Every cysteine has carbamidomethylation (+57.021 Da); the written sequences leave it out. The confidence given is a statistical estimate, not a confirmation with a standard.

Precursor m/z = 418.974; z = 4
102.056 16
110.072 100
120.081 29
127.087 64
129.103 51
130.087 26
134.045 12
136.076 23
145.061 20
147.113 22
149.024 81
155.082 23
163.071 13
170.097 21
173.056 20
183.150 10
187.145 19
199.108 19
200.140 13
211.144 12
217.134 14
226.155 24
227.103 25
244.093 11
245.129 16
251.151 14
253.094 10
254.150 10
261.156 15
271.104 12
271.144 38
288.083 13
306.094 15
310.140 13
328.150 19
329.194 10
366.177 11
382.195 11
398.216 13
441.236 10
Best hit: LPETLNELHLDHNK
Confidence: 0.90
Close rivals: none in contention
Modified residues: none
Molecular formula: C73H117N21O24
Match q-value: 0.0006
Protein's organism: Equus caballus
Measured neutral mass: 1671.867 Da
Specificity: one end was not made by the enzyme
Residues the ladder does not order: L1-P2, E3-T4, L5-L8, H9-D11
Annotation:
102.056 E immonium
110.072 H immonium
129.103 y1-H2O
130.087 y1-NH3
147.113 y1
183.150 a2
211.144 b2
261.156 y2
310.140 int(PET-H2O)
328.150 int(PET)
366.177 int(HLD)
382.195 y6^2+
398.216 y3
441.236 b4

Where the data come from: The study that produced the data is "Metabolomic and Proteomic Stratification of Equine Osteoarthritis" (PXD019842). Origin (species): Equus caballus. Protease: trypsin. These spectra were measured on Q Exactive.